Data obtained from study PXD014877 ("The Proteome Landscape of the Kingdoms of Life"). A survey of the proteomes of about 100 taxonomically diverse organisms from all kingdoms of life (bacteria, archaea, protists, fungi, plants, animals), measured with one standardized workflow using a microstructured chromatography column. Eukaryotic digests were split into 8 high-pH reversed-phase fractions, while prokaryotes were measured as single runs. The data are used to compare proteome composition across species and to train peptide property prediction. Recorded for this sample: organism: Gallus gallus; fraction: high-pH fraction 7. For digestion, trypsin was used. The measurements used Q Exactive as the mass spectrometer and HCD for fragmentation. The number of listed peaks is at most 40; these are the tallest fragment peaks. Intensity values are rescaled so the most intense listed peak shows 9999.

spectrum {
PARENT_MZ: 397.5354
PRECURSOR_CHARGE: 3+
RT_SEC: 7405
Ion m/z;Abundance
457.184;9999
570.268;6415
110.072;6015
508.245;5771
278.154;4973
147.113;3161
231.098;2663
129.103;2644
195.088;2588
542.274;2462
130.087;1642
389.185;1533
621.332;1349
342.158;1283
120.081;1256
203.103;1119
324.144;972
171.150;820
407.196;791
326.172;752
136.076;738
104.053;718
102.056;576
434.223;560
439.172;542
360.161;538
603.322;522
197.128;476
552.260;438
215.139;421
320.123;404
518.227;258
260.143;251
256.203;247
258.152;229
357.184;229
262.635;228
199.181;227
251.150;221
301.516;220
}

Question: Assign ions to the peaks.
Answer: 102.056 imm(E); 104.053 imm(M); 110.072 imm(H); 120.081 imm(F); 129.103 y1-H2O; 130.087 y1-NH3; 147.113 y1; 195.088 b2; 197.128 int LT-H2O; 203.103 int TE-CO; 215.139 int LT; 231.098 int TE; 260.143 y2-H2O; 278.154 y2; 320.123 int GFD; 324.144 b3-H2O; 342.158 b3; 389.185 y3-H2O; 407.196 y3; 439.172 b4-H2O; 457.184 b4; 508.245 y4; 542.274 a5; 552.260 b5-H2O; 570.268 b5; 603.322 y5-H2O; 621.332 y5

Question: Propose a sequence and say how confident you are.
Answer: HGFDLLTEMK 99%

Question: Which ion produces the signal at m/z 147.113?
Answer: The m/z 147.113 peak is y1, meaning the last residue (K), charge 1+.

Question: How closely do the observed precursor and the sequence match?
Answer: Theoretical m/z 397.5340; mass error +3.5 ppm.